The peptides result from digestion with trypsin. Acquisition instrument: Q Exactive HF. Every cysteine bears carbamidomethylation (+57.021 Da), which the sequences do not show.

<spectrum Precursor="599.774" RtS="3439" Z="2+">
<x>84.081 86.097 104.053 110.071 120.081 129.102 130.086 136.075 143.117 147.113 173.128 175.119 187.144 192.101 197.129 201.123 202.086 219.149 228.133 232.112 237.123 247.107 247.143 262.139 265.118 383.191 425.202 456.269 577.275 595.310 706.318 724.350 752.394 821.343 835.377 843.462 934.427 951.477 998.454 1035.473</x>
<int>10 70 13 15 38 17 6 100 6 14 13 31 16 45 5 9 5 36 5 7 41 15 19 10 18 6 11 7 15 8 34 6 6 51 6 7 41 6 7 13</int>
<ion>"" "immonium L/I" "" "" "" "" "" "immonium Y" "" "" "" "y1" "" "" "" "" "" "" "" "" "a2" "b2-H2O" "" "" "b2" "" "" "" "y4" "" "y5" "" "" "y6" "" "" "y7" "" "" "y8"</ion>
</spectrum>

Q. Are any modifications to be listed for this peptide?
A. No modification to report.

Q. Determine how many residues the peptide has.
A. It has 9 residues.

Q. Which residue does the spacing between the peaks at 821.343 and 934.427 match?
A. Observed difference: 113.084. Matching residue: leucine or isoleucine (L/I). Residue mass: 113.084.

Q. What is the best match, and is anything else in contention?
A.
- YTIDECLER	0.99

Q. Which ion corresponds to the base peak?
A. The annotation at m/z 136.075 is immonium Y, which stands for the immonium ion of tyrosine.